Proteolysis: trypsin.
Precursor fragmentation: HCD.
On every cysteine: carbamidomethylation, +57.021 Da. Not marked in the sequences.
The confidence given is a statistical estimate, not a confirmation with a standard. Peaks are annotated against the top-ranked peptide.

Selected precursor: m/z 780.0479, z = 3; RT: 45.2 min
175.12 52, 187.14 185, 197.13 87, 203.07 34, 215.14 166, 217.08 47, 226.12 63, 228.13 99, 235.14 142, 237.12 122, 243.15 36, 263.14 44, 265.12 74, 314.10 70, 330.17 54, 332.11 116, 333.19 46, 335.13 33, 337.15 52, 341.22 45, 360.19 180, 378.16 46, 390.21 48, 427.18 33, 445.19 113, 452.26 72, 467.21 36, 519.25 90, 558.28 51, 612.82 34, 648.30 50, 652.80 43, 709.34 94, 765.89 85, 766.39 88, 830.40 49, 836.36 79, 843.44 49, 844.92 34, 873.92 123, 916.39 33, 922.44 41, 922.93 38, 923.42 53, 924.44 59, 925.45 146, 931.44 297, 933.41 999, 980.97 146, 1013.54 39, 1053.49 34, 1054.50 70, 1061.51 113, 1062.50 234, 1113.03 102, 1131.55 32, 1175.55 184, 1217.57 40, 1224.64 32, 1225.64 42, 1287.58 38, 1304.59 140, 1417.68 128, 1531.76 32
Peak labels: y1 +R (175.12) | y3 +QS (390.21) | y4 +E (519.25) | y5 +E (648.30) | y7 +GM (836.36) | y8 +P (933.41) | y8 2+ (467.21) | y9 +K (1061.51) | y10 +N (1175.55) | y11 +E (1304.59) | y11 2+ (652.80) | y12 +L (1417.68) | y12 2+ (709.34) | y13 2+ +L (765.89) | y14 2+ +E (830.40) | y15 2+ +S (873.92) | y16 2+ +D (931.44) | y17 2+ +V (980.97) | y18 2+ +Y (1062.50) | y19 2+ +T (1113.03) | b2 +IT (215.14) | y8-NH3 (916.39) | y11-NH3 (1287.58) | y16-NH3 2+ (922.93) | y18-H2O 2+ (1053.49) | b2-H2O (197.13) | b3-H2O (360.19) | a2 (187.14) | int DS (203.07) | int SE (217.08) | int YV-CO (235.14) | int TY-CO (237.12) | int NK (243.15) | int YV (263.14) | int TY (265.12) | int DSE-H2O (314.10) | int SEL (330.17) | int DSE (332.11) | int YVD (378.16) | int DSEL (445.19) | y13 2+ M+1 (766.39)
Putative peptide: ITYVDSELLENKPGMEEQSR 99%
Monoisotopic mass: 2337.1158 Da
Intensity explained: 80%
Neutral mass: 2337.122 Da